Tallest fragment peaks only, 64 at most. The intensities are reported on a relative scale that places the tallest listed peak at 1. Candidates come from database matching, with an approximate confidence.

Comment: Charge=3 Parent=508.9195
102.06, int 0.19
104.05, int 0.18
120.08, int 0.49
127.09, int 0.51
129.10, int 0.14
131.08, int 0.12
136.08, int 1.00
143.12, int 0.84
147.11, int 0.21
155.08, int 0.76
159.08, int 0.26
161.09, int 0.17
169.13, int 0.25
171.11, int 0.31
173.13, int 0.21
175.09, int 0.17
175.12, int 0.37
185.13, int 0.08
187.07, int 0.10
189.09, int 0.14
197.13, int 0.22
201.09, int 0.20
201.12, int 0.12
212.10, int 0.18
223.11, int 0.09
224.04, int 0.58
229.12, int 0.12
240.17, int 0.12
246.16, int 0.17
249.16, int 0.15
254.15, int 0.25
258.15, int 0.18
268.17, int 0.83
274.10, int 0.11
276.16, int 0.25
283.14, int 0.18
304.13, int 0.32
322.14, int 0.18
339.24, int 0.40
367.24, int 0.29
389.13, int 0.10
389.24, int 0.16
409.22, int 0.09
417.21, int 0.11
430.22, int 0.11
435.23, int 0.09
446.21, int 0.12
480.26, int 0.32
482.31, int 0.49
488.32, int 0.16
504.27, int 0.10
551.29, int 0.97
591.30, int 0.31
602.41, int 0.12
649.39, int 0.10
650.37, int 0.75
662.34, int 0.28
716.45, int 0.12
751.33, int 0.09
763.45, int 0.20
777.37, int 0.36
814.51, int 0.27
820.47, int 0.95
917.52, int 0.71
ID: ASYIAELDASDIEK, probability 99%
Molecular formula: C66H105N15O26 | Calculated mass: 1523.7355 Da | Error: +0.8 ppm | Share of listed intensity explained: 24% | Cleavages seen: 10 of 13 | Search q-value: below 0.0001 | Protein: Glutamine--fructose-6-phosphate aminotransferase [isomerizing] (glmS, P0CI73) | Position in protein: 232-245 | Neutral mass: 1523.737 Da | Order not fixed by the main ion series: A1-S2, A5-L7
Fragment ions:
136.08 → immonium Y
777.37 → y7
304.13 → b3-H2O
591.30 → y5
662.34 → y6
159.08 → b2
276.16 → y2
147.11 → y1
102.06 → immonium E
258.15 → y2-H2O
322.14 → b3
389.24 → y3
129.10 → y1-H2O
131.08 → a2
274.10 → int DAS
417.21 → b4-H2O
504.27 → y4
389.13 → int DASD
435.23 → b4

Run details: In terms of species, the sample is from Bacillus subtilis subsp. subtilis str. 168. Conditions of this sample: strain: 168. Protein cleavage by trypsin. Run on Q Exactive.